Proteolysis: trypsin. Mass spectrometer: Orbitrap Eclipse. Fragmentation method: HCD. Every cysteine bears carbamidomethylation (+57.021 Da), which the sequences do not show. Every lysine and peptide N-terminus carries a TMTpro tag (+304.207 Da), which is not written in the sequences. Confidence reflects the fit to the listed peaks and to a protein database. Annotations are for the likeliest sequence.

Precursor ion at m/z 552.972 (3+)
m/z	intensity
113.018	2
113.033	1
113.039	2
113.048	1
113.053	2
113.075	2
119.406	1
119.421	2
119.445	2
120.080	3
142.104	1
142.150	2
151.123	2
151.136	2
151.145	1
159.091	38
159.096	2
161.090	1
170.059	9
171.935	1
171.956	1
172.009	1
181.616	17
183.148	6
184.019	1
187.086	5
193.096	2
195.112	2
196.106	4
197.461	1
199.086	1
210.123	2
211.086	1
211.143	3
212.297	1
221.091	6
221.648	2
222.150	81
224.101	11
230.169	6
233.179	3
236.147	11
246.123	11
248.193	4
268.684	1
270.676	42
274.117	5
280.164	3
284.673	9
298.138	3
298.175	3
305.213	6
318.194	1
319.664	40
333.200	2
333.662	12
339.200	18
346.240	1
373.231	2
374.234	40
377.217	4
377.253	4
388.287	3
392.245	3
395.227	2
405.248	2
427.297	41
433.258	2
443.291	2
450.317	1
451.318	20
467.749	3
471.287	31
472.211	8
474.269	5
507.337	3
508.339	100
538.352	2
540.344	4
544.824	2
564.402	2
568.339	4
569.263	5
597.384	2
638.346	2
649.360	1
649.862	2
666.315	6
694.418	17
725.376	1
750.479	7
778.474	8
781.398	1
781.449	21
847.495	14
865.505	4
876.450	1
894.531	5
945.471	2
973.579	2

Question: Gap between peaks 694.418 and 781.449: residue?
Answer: The gap comes to 87.031. The residue that fits is serine (S), residue mass 87.032.

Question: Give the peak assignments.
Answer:
mz,ion
451.318,y1
508.339,y2
694.418,y3
781.449,y4
894.531,y5
544.824,y7^2
472.211,b1
569.263,b2
666.315,b3
876.450,b5
339.200,y3-NH3^2
973.579,y6-H2O
471.287,b2-H3PO4
568.339,b3-H3PO4
778.474,b5-H3PO4
865.505,b6-H3PO4
945.471,b6-H2O
280.164,int(PLS-H2O)
298.175,int(PLS)
395.227,int(PPLS)
405.248,int(PPPL)
159.091,W immonium
305.213,whole tag

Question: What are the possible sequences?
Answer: S[+79.9663]PPPLSWGK (0.99)

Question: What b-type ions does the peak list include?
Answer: b1, b2, b3 and b5.

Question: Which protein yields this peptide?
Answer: Protein TASOR (TASOR, Q9UK61), residues 1651 to 1659.

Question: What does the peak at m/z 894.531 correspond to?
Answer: m/z: 894.531 | Ion: y5 | Description: the last 5 residues (LSWGK), charge 1+

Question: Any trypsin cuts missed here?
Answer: The peptide contains none.